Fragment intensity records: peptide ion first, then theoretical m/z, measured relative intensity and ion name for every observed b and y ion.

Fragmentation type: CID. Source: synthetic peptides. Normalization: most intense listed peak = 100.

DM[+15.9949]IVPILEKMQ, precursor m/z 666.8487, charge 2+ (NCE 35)
(263.070 11) = b2,(376.154 29) = b3,(406.212 4) = y3,(475.222 36) = b4,(535.254 5) = y4,(535.818 2) = y9^2,
(593.814 3) = b10^2,(609.335 1) = y10^2,(648.339 10) = y5,(685.359 3) = b6,(798.443 4) = b7,(858.475 100) = y7,
(927.486 4) = b8,(957.544 7) = y8,(1055.581 1) = b9,(1070.628 3) = y9,(1186.621 6) = b10